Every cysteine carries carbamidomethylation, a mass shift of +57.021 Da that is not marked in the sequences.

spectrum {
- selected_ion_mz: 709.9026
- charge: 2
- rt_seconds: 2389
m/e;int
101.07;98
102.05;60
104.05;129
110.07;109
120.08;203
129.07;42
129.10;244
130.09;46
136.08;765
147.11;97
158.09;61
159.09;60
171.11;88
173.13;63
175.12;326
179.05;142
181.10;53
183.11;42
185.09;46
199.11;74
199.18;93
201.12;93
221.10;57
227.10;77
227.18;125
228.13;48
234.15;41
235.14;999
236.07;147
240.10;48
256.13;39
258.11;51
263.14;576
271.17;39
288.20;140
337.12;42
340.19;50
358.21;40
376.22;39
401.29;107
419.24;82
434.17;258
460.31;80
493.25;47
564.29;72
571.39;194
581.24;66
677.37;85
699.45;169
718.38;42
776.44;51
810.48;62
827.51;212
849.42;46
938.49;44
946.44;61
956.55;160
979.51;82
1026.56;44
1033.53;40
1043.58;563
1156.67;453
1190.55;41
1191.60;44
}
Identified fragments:
- 101.07: Imm-Q
- 102.05: Imm-E
- 136.08: Imm-Y
- 158.09: y1-NH3+
- 171.11: internal-GL
- 173.13: internal-LS-CO
- 175.12: y1+
- 183.11: internal-LS-H2O
- 199.18: internal-LL-CO
- 201.12: internal-LS
- 227.18: internal-LL
- 235.14: a2+
- 240.10: internal-EQ-H2O
- 258.11: internal-EQ
- 263.14: b2+
- 271.17: y2-NH3+
- 288.20: y2+
- 358.21: b3-H2O+
- 376.22: b3+
- 401.29: y3+
- 571.39: y5+
- 699.45: y6+
- 810.48: y7-NH3+
- 827.51: y7+
- 956.55: y8+
- 1026.56: y9-NH3+
- 1043.58: y9+
- 1156.67: y10+
Best match: YVLSEQQGLLLR
Posterior probability: 99%
Modifications: none; Formula: C64H107N17O19; Calculated mass: 1417.7929 Da; Precursor error: -1.6 ppm; Share of listed intensity explained: 66%; Bond coverage: 9 of 11; Protein: Major vault protein (MVP, Q14764); Protein's organism: Homo sapiens; Stretches of unproven order: Y1-V2, G8-L9

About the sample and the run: The material is from Homo sapiens. Sample details: run type: fraction series; strain: MHCC97H; material: cells; health: hepatocellular carcinoma; method: Q Exactive, data-dependent LC-MS/MS. For these spectra the fragmentation method was HCD.